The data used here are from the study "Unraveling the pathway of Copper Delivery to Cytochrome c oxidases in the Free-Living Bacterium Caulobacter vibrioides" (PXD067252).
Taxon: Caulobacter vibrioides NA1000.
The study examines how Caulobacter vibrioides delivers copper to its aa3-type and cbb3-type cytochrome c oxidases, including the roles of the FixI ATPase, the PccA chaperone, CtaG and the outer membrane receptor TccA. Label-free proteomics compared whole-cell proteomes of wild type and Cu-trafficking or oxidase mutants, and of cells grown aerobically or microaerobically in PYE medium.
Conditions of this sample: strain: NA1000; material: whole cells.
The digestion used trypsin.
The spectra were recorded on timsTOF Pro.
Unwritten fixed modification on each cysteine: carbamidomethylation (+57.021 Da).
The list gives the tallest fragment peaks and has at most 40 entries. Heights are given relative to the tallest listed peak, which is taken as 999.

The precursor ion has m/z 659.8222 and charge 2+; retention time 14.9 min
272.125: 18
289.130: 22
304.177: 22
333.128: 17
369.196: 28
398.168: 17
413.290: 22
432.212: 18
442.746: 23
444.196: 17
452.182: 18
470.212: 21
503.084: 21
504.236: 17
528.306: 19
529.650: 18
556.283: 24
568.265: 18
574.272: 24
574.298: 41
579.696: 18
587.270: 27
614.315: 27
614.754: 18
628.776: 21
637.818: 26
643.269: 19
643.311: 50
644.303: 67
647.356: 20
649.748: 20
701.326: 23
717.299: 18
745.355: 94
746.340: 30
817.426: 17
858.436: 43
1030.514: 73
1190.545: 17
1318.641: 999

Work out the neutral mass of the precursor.
Result 1317.630 Da; calc: (m/z − 1.00728) × 2.

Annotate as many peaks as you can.
y_3 432.212, y_5 644.303, y_6 745.355, y_7 858.436, y_9 1030.514, y_10 1190.545, b_2 289.130, b_5 574.298, y_10-NH3^2 587.270, b_4-NH3 444.196, b_5-H2O 556.283, parent 1318.641

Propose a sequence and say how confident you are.
#1 KCATITPDEQR 0.99

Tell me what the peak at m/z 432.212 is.
m/z 432.212: y_3, the last 3 residues (EQR), charge 1+.

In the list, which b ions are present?
b2 and b5.

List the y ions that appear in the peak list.
y3, y5, y6, y7, y9 and y10.